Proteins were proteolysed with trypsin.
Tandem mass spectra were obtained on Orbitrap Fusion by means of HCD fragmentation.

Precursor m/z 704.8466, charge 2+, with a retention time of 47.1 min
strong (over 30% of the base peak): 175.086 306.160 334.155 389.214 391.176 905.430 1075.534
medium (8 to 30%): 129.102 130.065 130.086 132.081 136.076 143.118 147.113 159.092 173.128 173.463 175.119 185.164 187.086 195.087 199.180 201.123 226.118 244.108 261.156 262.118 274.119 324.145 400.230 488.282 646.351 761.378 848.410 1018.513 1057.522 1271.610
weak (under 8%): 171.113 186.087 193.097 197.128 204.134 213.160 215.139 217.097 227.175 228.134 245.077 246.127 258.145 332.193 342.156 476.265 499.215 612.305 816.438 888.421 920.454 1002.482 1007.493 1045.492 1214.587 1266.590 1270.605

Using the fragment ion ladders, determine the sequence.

Charge 2+ and m/z 704.8466 put the neutral mass of the precursor at 1407.679 Da.

y ions in order from the C-terminus, measured from water plus a proton (19.018):
y1 147.113: +128.095 = K
y2 261.156: +114.043 = N
y3 332.193: +71.037 = A
y4 389.214: +57.021 = G
y5 488.282: +99.068 = V
y7 646.351: +158.069 = tentatively A + S, or G + T, order unknown
y8 761.378: +115.027 = D
y9 848.410: +87.032 = S
y10 905.430: +57.020 = G
y11 1018.513: +113.083 = L/I
y12 1075.534: +57.021 = G
Beyond the last y ion, up to the whole peptide (MH+): 333.15 = tentatively F + W, order unknown

The b ladder begins at 1.007 (a proton) and is read from the N-terminus:
b2 334.155: +333.148 = tentatively F + W, order unknown
b3 391.176: +57.021 = G

So far the sequence reads [333.148 Da]GLGSD[158.069 Da]VGANK, with masses in place of the unread parts. Mass does not tell L from I, so L stands for either.

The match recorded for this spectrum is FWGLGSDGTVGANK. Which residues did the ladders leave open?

FW accounts for the 333.148 gap (calc. 333.148).
GT accounts for the 158.069 gap (calc. 158.069).
Peptide mass: 1407.678 Da (calculated).

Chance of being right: 99%
Assignments: 129.102 [y1-H2O], 130.086 [y1-NH3], 143.118 [int. GL-CO], 147.113 [y1], 159.092 [imm W], 171.113 [int. GL], 173.128 [int. TV-CO], 186.087 [int. AN], 201.123 [int. TV], 228.134 [int. GLG], 244.108 [int. WG], 258.145 [int. LGS], 261.156 [y2], 306.160 [a2], 332.193 [y3], 334.155 [b2], 389.214 [y4], 391.176 [b3], 488.282 [y5], 646.351 [y7], 761.378 [y8], 848.410 [y9], 905.430 [y10], 1018.513 [y11], 1057.522 [y12-H2O], 1075.534 [y12]